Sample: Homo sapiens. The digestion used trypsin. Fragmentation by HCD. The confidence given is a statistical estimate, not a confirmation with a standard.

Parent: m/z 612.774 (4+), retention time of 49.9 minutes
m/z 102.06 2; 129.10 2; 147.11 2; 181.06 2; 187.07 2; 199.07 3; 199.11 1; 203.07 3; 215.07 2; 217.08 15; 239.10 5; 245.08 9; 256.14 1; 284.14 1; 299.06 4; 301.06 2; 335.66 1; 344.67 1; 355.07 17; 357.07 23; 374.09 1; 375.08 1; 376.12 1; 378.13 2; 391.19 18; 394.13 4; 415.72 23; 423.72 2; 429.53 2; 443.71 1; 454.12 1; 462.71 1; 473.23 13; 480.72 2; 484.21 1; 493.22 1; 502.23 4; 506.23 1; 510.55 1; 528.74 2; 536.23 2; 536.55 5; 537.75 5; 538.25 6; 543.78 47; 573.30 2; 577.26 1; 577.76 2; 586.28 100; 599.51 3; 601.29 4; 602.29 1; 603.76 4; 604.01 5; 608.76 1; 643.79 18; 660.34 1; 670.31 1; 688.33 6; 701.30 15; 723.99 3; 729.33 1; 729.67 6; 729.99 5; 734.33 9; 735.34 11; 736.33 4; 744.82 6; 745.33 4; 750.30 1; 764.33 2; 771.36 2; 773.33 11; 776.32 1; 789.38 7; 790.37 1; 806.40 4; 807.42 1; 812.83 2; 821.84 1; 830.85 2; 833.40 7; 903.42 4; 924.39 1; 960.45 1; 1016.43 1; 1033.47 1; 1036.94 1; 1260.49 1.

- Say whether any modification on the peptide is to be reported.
  None.

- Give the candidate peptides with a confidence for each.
  DETRVSTNGSDDPEDAGAGENRR (99%)

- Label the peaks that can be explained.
  102.06 is imm. E, 187.07 is internal DA, 203.07 is internal SD, 217.08 is a2, 245.08 is b2, 335.66 is b6-H2O²⁺, 344.67 is b6²⁺, 391.19 is y11³⁺, 415.72 is y8²⁺, 429.53 is y12³⁺, 473.23 is y9²⁺, 480.72 is b9²⁺, 484.21 is b4-H2O, 502.23 is b4, 528.74 is y10-H2O²⁺, 537.75 is y10²⁺, 538.25 is y10²⁺+i, 573.30 is a5, 577.76 is y11-NH3²⁺, 586.28 is y11²⁺, 601.29 is b5, 643.79 is y12²⁺, 660.34 is a6, 670.31 is b6-H2O, 688.33 is b6, 701.30 is y13²⁺, 735.34 is y21³⁺, 744.82 is y14²⁺, 764.33 is y15-H2O²⁺, 771.36 is b7-H2O, 773.33 is y15²⁺, 789.38 is b7, 821.84 is y16-NH3²⁺, 903.42 is b8, 924.39 is y18²⁺, 960.45 is b9

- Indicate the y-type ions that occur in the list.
  y8, y9, y10, y11, y12, y13, y14, y15, y18 and y21.

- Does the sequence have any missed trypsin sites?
  missed=2; after R4 and R22.